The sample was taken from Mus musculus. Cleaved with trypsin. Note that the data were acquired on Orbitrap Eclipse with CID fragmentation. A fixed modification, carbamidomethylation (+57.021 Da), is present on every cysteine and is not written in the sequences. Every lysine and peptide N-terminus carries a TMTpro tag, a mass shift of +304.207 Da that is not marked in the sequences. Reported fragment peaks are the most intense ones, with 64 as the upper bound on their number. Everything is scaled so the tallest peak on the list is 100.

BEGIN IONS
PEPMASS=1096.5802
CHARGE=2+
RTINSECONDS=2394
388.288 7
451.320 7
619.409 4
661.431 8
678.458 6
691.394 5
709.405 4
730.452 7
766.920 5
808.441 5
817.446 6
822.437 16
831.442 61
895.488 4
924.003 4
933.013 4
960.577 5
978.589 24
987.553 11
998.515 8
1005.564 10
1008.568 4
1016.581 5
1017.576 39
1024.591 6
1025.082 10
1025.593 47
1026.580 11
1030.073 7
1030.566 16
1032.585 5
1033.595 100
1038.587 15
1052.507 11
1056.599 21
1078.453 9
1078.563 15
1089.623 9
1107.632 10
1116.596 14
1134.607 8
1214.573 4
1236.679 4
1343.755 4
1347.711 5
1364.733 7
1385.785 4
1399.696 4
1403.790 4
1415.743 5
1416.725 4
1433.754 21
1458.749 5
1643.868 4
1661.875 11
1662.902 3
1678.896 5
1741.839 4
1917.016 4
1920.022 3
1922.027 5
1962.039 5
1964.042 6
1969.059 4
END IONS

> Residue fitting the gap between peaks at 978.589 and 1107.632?
The residue matching the gap of 129.043 is glutamate (E), residue mass 129.043.

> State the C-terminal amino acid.
K (lysine).

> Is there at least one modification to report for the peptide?
Yes; phosphorylation on S4.

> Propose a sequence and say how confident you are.
VTRS(ph)QEELREEK
ID confidence: very high
Runners-up: none found

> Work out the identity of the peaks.
451.320: y1
661.431: b3
691.394: y3-18
709.405: y3
730.452: b4-98
822.437: b11-98(2+)
960.577: y5-18
978.589: y5
987.553: b6-98
1089.623: y6-18
1107.632: y6
1116.596: b7-98
1214.573: b7
1236.679: y7
1347.711: y8-17
1364.733: y8
1385.785: b9-98
1433.754: y9-98
1643.868: b11-98
1741.839: b11

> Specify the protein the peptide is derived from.
Afadin (Afdn, Q9QZQ1), residues 1272 to 1283.